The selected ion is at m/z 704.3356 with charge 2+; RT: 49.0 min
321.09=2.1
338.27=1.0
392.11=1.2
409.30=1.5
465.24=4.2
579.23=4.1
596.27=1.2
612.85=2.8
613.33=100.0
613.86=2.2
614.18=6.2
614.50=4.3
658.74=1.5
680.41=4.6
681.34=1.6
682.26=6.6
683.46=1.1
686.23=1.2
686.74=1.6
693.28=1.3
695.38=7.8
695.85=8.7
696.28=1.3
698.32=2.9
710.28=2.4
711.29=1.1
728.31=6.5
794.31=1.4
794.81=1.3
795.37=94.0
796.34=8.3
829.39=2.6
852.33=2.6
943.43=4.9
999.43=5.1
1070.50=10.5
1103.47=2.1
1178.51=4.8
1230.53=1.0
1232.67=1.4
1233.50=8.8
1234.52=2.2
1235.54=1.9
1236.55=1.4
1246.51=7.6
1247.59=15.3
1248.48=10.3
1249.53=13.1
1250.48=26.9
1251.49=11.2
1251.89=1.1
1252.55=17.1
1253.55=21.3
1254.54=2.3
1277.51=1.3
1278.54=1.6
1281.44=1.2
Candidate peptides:
* [+304.2071]-C[+57.0215]NTDGFAYR - 99%
Modifications: a TMTpro tag on the N-terminus and carbamidomethylation on C1; Formula: C54[13C]7H91N15[15N]2O19S; Calculated mass: 1406.6573 Da; Intensity explained: 58%; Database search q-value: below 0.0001; Source protein: Serine protease (KY5_7358c, A0A291QLI5); Protein positions: 185-193; Species: Streptomyces formicae; Measured neutral mass: 1406.657 Da; Order taken from the database: none
Fragment matches: 613.33 [y5], 728.31 [y6], 829.39 [y7], 943.43 [y8], 465.24 [b1], 579.23 [b2], 680.41 [b3], 795.37 [b4], 852.33 [b5], 999.43 [b6], 1070.50 [b7], 1233.50 [b8], 321.09 [y2-17], 710.28 [y6-18], 695.38 [precursor-18^2], 681.34 [b3 iso1], 796.34 [b4 iso1], 1234.52 [b8 iso1]

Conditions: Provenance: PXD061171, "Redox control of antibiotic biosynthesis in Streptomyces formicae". The sample under study is from Streptomyces formicae. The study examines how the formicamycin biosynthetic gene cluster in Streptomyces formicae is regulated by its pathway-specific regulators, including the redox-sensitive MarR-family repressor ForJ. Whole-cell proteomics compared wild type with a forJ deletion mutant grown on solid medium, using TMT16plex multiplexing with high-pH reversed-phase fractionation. Recorded for this sample: material: whole-cell biomass; medium: SFM agar; time: 5 days growth. Cleaved with trypsin. Fragmentation was carried out by CID, with Orbitrap Eclipse as the instrument. Low-resolution MS/MS; allow 0.5 m/z on fragment masses.